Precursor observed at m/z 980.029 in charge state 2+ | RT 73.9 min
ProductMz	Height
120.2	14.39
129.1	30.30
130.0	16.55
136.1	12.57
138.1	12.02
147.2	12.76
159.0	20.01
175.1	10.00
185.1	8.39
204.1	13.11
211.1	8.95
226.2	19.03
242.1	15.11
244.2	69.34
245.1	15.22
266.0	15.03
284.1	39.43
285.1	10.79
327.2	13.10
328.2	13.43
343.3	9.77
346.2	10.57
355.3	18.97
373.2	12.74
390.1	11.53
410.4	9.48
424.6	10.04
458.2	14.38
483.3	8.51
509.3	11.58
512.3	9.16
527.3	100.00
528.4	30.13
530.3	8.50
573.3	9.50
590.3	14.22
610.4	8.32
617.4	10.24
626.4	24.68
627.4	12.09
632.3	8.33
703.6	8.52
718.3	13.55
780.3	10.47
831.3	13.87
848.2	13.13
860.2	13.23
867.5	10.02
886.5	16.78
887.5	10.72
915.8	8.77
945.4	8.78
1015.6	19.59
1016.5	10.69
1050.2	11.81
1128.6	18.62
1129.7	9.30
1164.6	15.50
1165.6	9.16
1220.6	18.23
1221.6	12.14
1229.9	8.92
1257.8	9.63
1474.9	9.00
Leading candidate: LGIAMSEEIEFIVPSVPK
Match probability: 99%
PTMs: none | Bonds covered: 13 of 17 | Observed mass: 1958.043 Da | Residues the ladder does not order: L1-I3, M5-S6, P14-S15
Interpreted peaks: immonium F (120.2) | y1-H2O+ (129.1) | y1+ (147.2) | y2-H2O+ (226.2) | y2+ (244.2) | b3+ (284.1) | a4+ (327.2) | y3+ (343.3) | b4+ (355.3) | a5+ (458.2) | y5-H2O+ (509.3) | y5+ (527.3) | y5+ M+1 (528.4) | b6+ (573.3) | y6+ (626.4) | y6+ M+1 (627.4) | b8+ (831.3) | y8+ (886.5) | y8+ M+1 (887.5) | y9+ (1015.6) | y9+ M+1 (1016.5) | y10+ (1128.6) | y10+ M+1 (1129.7) | b11+ (1220.6) | b11+ M+1 (1221.6) | y11+ (1257.8)

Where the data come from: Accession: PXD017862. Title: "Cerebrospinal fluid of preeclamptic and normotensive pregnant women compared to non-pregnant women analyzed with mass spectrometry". Sample species: Homo sapiens. Sample conditions: material: cerebrospinal fluid; clinical group: non-pregnant. Proteins were digested with trypsin. Instrument = Orbitrap Fusion Lumos; fragmentation = HCD. Low-resolution MS/MS; allow 0.5 m/z on fragment masses.